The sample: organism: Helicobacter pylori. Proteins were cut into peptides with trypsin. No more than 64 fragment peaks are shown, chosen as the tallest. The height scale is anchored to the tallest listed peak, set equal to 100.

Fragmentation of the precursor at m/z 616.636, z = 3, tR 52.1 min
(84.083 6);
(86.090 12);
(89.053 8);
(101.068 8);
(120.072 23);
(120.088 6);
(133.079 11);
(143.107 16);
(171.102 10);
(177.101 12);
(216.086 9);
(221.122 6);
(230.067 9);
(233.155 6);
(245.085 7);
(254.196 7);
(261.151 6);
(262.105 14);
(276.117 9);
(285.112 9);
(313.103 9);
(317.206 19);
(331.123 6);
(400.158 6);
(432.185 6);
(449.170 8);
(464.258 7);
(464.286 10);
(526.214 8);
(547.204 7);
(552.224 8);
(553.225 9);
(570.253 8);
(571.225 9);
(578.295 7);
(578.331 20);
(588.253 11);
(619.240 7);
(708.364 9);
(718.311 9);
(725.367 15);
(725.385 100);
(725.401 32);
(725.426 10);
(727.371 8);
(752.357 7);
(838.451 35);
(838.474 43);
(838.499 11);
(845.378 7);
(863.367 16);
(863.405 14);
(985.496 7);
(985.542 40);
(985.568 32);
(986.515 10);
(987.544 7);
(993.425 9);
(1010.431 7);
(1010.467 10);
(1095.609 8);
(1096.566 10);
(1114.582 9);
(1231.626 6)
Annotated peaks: 464.286 (y(4)+); 578.331 (y(5)+); 725.401 (y(6)+); 838.474 (y(7)+); 985.542 (y(8)+); 588.253 (b(6)+); 863.405 (b(8)+); 1010.467 (b(9)+); 708.364 (y(6)-NH3+); 1096.566 (y(9)-NH3+); 570.253 (b(6)-H2O+); 571.225 (b(6)-NH3+); 718.311 (b(7)-NH3+); 845.378 (b(8)-H2O+); 993.425 (b(9)-NH3+); 331.123 (DNT internal)
Candidate sequences:
1) AVDNTSFQFLFNFGLK (fairly high)
PTMs: none
Backbone bonds with an ion: 6 of 15
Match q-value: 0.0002
Observed mass: 1846.886 Da
Stretches of unproven order: A1-S6, F7-Q8, F13-K16